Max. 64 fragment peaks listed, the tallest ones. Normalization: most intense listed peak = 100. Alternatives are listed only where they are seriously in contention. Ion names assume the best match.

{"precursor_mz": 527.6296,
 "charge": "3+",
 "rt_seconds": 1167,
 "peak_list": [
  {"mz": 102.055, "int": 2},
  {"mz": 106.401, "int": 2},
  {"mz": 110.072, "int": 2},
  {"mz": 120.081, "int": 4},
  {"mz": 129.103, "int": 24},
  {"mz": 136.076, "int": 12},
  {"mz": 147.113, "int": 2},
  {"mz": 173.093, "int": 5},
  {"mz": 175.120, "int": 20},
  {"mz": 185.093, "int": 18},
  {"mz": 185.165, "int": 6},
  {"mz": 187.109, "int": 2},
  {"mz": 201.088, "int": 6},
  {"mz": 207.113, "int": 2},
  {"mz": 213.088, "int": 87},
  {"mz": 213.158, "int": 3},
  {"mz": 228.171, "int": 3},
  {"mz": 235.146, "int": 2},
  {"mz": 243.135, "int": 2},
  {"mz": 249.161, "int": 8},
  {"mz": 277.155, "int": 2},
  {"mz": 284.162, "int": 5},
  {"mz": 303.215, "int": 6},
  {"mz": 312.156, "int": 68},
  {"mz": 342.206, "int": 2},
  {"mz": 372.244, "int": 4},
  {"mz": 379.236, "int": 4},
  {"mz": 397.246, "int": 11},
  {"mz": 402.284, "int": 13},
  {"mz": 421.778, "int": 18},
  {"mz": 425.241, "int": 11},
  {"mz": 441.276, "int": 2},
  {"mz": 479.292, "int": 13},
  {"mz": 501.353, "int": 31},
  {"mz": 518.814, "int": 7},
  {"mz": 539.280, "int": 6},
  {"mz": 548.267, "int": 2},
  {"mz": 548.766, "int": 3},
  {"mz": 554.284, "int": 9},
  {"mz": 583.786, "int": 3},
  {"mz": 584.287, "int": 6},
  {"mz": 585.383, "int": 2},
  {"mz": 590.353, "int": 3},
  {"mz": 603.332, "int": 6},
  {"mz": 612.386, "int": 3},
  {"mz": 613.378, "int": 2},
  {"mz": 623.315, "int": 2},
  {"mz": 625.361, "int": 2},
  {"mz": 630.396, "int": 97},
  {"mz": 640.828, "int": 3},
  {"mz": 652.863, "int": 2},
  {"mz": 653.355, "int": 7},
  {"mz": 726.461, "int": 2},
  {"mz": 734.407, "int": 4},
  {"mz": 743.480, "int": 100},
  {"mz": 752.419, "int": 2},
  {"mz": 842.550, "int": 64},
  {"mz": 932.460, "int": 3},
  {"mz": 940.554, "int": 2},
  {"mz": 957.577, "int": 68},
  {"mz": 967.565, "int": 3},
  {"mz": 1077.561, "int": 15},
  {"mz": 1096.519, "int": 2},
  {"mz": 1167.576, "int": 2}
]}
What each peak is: y1 at 147.11; y5 at 590.35; y9 at 1077.56; y9++ at 539.28; y10++ at 603.33; y11++ at 652.86; b2 at 277.16; y1-H2O at 129.10; a2 at 249.16; E immonium at 102.06; F immonium at 120.08; Y immonium at 136.08
Top hit: LYVKPENFSDLKK
How sure: good, 90%
Chemical formula: C74H117N17O21; Calculated mass: 1579.8610 Da; Backbone bonds with an ion: 5 of 12; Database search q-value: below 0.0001; Residues whose order the peaks leave open: L1-Y2, P5-F8, S9-K12

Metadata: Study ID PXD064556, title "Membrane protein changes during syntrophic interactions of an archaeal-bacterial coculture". Species listed for the study: Nitratidesulfovibrio vulgaris str. Hildenborough and Methanococcus maripaludis S2. Conditions of this sample: material: whole cells; medium: CCMA medium, anaerobic, 37 °C; time: stationary phase. Proteins were subjected to digestion with trypsin. These are HCD spectra acquired on Orbitrap Exploris 480.